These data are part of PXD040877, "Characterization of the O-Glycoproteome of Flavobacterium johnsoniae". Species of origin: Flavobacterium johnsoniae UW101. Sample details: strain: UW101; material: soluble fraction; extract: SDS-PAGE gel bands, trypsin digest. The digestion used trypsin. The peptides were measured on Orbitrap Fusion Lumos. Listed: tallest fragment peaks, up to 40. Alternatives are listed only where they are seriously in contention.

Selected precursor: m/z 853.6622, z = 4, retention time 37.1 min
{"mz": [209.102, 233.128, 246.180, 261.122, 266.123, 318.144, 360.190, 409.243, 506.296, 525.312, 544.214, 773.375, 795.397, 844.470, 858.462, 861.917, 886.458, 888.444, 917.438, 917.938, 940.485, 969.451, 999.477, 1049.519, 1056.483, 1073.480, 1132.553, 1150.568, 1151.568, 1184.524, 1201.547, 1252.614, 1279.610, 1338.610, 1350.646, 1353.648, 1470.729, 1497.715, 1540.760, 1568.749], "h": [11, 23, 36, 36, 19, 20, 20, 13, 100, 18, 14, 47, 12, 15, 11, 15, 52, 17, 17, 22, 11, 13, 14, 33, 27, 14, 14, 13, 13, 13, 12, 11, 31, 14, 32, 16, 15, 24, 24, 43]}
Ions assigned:
246.180: y2
409.243: y3
506.296: y4
888.444: y8
773.375: b7
886.458: b8
1049.519: b9
1150.568: b10
1279.610: b11
1350.646: b12
1497.715: b13
1568.749: b14
917.438: b16++
1056.483: b18++
969.451: b26+++
1132.553: b10-H2O
858.462: a8
1540.760: a14
209.102: int. AH
233.128: int. PY-CO
261.122: int. PY
266.123: int. HQ
360.190: int. PYV
544.214: int. HQYD
917.938: b16++ iso1
1151.568: b10 iso1
First choice: TGTDRIELYTEAFAHQYDLGNKN[Ammonia-loss]GIDPYVK
Chance of being right: 0.35
Measured neutral mass: 3410.620 Da